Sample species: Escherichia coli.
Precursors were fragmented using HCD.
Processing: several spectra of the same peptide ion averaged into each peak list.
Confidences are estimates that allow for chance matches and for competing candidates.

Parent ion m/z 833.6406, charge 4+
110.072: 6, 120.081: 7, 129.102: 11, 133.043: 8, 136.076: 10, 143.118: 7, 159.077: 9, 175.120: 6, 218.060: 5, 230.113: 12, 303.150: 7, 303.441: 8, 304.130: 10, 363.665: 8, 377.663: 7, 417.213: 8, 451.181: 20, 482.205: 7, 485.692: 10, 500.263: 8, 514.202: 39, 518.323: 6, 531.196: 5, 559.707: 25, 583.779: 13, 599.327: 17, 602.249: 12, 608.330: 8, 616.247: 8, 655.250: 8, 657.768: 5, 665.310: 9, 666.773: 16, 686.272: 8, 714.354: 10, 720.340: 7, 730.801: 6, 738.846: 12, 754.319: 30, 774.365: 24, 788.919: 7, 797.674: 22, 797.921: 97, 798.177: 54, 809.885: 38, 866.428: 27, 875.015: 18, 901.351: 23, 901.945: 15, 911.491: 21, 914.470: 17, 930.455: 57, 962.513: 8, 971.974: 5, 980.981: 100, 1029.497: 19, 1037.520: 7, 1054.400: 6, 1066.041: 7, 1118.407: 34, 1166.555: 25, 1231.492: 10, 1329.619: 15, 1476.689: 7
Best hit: RDSHPMAVM(+15.99)C(+57.02)GITGALAAFYHDSLDVNNPR [55%] / RDSHPM(+15.99)AVMC(+57.02)GITGALAAFYHDSLDVNNPR [40%]
Marked peaks, assuming the first:
110.072: 6 [Imm-H], 120.081: 7 [Imm-F], 129.102: 11 [?], 133.043: 8 [Imm-C(cam)], 136.076: 10 [Imm-Y], 143.118: 7 [?], 159.077: 9 [int TG], 175.120: 6 [y1], 218.060: 5 [int C(+57.02)G], 230.113: 12 [int TGA], 303.150: 7 [?], 303.441: 8 [?], 304.130: 10 [?], 363.665: 8 [?], 377.663: 7 [?], 417.213: 8 [?], 451.181: 20 [?], 482.205: 7 [?], 485.692: 10 [?], 500.263: 8 [y4], 514.202: 39 [?], 518.323: 6 [?], 531.196: 5 [?], 559.707: 25 [?], 583.779: 13 [y10^2], 599.327: 17 [y5], 602.249: 12 [?], 608.330: 8 [?], 616.247: 8 [?], 655.250: 8 [?], 657.768: 5 [?], 665.310: 9 [y11^2], 666.773: 16 [?], 686.272: 8 [?], 714.354: 10 [y6], 720.340: 7 [?], 730.801: 6 [?], 738.846: 12 [y12^2], 754.319: 30 [?], 774.365: 24 [y13^2], 788.919: 7 [?], 797.674: 22 [?], 797.921: 97 [?], 798.177: 54 [?], 809.885: 38 [y14^2], 866.428: 27 [y15^2], 875.015: 18 [?], 901.351: 23 [?], 901.945: 15 [y16^2], 911.491: 21 [?], 914.470: 17 [y8], 930.455: 57 [y17^2], 962.513: 8 [?], 971.974: 5 [y18-H2O^2], 980.981: 100 [y18^2], 1029.497: 19 [y9], 1037.520: 7 [y19^2], 1054.400: 6 [?], 1066.041: 7 [y20^2], 1118.407: 34 [?], 1166.555: 25 [y10], 1231.492: 10 [?], 1329.619: 15 [y11], 1476.689: 7 [y12]